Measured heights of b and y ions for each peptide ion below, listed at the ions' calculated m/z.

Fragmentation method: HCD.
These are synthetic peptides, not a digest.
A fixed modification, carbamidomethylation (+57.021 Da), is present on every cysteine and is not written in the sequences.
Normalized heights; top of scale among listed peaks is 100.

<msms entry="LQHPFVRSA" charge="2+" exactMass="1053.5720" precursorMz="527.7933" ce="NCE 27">
<peak_mz>242.150 333.188 338.692 379.209 407.222 439.753 471.251 579.325 676.378 813.437</peak_mz>
<h>12 2 5 41 71 2 3 5 100 42</h>
<ion>"b2+" "y3+" "y6++" "b3+" "y7++" "b7++" "y8++" "y5+" "y6+" "y7+"</ion>
</msms>

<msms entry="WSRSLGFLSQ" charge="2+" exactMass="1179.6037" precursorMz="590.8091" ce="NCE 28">
<peak_mz>147.076 234.108 274.119 347.193 417.716 430.220 474.259 494.261 517.252 517.775 551.282 630.336 687.357 834.426 907.500 947.510 994.532 1034.542</peak_mz>
<h>63 100 2 8 2 3 3 1 3 5 1 7 8 47 3 73 4 35</h>
<ion>"y1+" "y2+" "b2+" "y3+" "b7++" "b3+" "b8++" "y4+" "b4+" "b9++" "y5+" "b5+" "b6+" "b7+" "y8+" "b8+" "y9+" "b9+"</ion>
</msms>

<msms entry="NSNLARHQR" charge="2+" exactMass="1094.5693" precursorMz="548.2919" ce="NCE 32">
<peak_mz>175.119 202.082 303.178 316.125 334.191 390.733 429.209 440.236 447.754 461.236 491.270 500.246 596.338 656.347 667.375 793.406 921.465</peak_mz>
<h>100 28 14 14 6 8 12 42 14 12 14 6 8 23 5 22 35</h>
<ion>"y1+" "b2+" "y2+" "b3+" "y5++" "y6++" "b4+" "y3+" "y7++" "b8++" "y8++" "b5+" "y4+" "b6+" "y5+" "b7+" "b8+"</ion>
</msms>

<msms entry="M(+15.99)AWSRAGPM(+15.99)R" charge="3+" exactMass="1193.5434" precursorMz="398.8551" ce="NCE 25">
<peak_mz>175.119 210.107 219.080 238.618 322.154 324.650 352.187 360.168 388.679 395.703 405.159 419.207 476.229 488.743 524.261 547.266</peak_mz>
<h>6 3 11 2 1 1 4 1 1 95 3 5 4 100 56 3</h>
<ion>"y1+" "y3++" "b2+" "y4++" "y2+" "b5++" "y6++" "b6++" "b7++" "y7++" "b3+" "y3+" "y4+" "y8++" "y9++" "y5+"</ion>
</msms>

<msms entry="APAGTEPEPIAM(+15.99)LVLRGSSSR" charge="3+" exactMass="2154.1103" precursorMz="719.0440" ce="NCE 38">
<peak_mz>169.097 175.119 240.134 262.151 297.156 349.183 381.714 398.203 436.215 487.791 493.237 527.246 596.827 653.369 701.895 753.341 762.422 766.417 814.943 879.464 929.988 958.499 974.574 994.018</peak_mz>
<h>100 24 23 3 17 4 2 10 3 6 19 10 9 4 39 2 4 6 88 13 7 19 3 16</h>
<ion>"b2+" "y1+" "b3+" "y2+" "b4+" "y3+" "y7++" "b5+" "y4+" "y9++" "y5+" "b6+" "y11++" "y12++" "y13++" "b8+" "y7+" "y14++" "y15++" "y16++" "y17++" "y18++" "y9+" "y19++"</ion>
</msms>

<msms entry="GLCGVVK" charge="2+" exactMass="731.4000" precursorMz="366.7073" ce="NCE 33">
<peak_mz>147.113 171.113 246.181 281.655 338.197 345.250 402.271 562.302</peak_mz>
<h>42 21 57 9 4 9 39 100</h>
<ion>"y1+" "b2+" "y2+" "y5++" "y6++" "y3+" "y4+" "y5+"</ion>
</msms>

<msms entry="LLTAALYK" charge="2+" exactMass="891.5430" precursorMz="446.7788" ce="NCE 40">
<peak_mz>147.113 227.175 310.176 423.260 494.297 565.334 666.382 779.466</peak_mz>
<h>66 23 100 27 25 18 40 5</h>
<ion>"y1+" "b2+" "y2+" "y3+" "y4+" "y5+" "y6+" "y7+"</ion>
</msms>

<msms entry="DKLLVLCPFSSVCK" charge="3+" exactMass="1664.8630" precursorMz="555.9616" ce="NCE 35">
<peak_mz>147.113 244.129 307.143 341.729 357.213 406.212 412.702 470.297 492.717 493.244 569.366 580.276 682.450 727.344 824.397 842.480 984.428</peak_mz>
<h>20 8 42 2 12 10 43 21 10 15 55 51 35 29 100 10 6</h>
<ion>"y1+" "b2+" "y2+" "b6++" "b3+" "y3+" "y7++" "b4+" "y8++" "y4+" "b5+" "y5+" "b6+" "y6+" "y7+" "b7+" "y8+"</ion>
</msms>